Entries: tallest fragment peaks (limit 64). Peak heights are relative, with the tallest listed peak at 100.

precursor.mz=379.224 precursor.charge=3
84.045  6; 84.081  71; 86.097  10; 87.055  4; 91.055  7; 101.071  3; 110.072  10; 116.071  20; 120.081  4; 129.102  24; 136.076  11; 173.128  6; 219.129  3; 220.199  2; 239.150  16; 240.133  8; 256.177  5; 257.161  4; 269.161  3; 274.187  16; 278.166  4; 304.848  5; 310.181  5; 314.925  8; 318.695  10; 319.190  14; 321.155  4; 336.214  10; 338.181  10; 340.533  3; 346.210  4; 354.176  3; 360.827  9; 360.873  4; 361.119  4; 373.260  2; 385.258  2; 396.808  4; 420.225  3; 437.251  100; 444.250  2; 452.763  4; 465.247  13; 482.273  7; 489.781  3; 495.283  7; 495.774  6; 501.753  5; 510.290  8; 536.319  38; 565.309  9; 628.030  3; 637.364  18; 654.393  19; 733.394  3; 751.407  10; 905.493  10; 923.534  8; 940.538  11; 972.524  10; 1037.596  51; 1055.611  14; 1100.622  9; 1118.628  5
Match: KQKNTVVRY
Confidence: high, 99%
Other contenders: nothing close
Calculated monoisotopic mass: 1134.6509 Da
Backbone bonds with an ion: 6 of 8
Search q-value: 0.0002
Source protein: E3 ubiquitin-protein ligase UBR1 (UBR1, Q8IWV7)
Organism: Homo sapiens
What each peak is:
84.045  6 (imm Q-NH3); 84.081  71 (imm K-NH3); 86.097  10 (?); 87.055  4 (imm N); 91.055  7 (?); 101.071  3 (imm Q); 110.072  10 (?); 116.071  20 (?); 120.081  4 (b2-H2O++); 129.102  24 (?); 136.076  11 (imm Y); 173.128  6 (?); 219.129  3 (y3++); 220.199  2 (?); 239.150  16 (b2-H2O); 240.133  8 (b2-NH3); 256.177  5 (?); 257.161  4 (b2); 269.161  3 (?); 274.187  16 (?); 278.166  4 (?); 304.848  5 (?); 310.181  5 (y5-H2O++); 314.925  8 (?); 318.695  10 (?); 319.190  14 (y5++); 321.155  4 (y2-NH3); 336.214  10 (?); 338.181  10 (y2); 340.533  3 (?); 346.210  4 (?); 354.176  3 (?); 360.827  9 (?); 360.873  4 (?); 361.119  4 (?); 373.260  2 (?); 385.258  2 (b3); 396.808  4 (?); 420.225  3 (y3-NH3); 437.251  100 (y3); 444.250  2 (?); 452.763  4 (?); 465.247  13 (?); 482.273  7 (b4-NH3); 489.781  3 (?); 495.283  7 (y8-H2O++); 495.774  6 (y8-NH3++); 501.753  5 (?); 510.290  8 (?); 536.319  38 (y4); 565.309  9 (?); 628.030  3 (?); 637.364  18 (y5); 654.393  19 (?); 733.394  3 (y6-H2O); 751.407  10 (y6); 905.493  10 (?); 923.534  8 (?); 940.538  11 (?); 972.524  10 (?); 1037.596  51 (?); 1055.611  14 (?); 1100.622  9 (?); 1118.628  5 (?)

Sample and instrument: The sample originates from Homo sapiens. Sample details: extract: MHC class I immunoprecipitated peptides. A protease was not used on the sample before the peptides were measured. Spectrometer: orbitrap.